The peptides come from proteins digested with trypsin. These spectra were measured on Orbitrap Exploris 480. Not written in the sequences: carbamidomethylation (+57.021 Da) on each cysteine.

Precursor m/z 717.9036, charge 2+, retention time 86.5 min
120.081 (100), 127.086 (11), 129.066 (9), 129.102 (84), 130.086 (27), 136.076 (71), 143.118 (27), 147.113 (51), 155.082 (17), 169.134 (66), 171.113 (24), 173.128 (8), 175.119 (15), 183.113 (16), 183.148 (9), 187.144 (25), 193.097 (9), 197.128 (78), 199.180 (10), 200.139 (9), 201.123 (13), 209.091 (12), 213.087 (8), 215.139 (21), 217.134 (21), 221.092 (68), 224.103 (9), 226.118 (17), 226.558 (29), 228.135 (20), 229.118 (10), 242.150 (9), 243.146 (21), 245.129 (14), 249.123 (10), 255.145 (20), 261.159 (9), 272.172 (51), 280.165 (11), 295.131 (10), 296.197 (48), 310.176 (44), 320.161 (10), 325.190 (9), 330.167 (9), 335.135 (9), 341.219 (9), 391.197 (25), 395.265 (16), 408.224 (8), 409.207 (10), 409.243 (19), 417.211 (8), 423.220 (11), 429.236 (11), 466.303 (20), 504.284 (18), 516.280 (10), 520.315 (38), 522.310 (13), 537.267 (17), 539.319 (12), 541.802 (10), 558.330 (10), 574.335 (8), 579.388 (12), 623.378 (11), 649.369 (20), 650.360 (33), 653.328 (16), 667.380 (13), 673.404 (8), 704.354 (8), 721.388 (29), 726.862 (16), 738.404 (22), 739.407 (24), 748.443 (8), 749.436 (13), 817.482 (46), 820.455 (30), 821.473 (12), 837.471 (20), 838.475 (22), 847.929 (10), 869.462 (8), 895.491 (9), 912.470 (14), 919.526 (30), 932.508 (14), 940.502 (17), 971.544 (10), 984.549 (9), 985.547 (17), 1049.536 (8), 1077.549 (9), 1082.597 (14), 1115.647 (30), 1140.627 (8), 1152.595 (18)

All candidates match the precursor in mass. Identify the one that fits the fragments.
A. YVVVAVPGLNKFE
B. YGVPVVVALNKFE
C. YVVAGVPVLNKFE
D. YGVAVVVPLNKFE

Answer: B
Match counts for b and y ions: 4 for A, 13 for B, 4 for C and 9 for D.

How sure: 0.99
Matched peaks: 120.08 imm. F | 136.08 imm. Y | 221.09 b2 | 296.20 VPV internal | 650.36 y5 | 919.53 y8 | 820.46 y7 | 1115.65 y10 | 721.39 y6 | 466.30 PVVVA internal | 537.27 y4 | 395.27 VPVV internal | 579.39 PVVVAL internal | 423.22 y3 | 558.33 y10 2+ | 320.16 b3 | 295.13 y2 | 516.28 b5 | 193.10 a2 | 704.35 y6-NH3 | 417.21 b4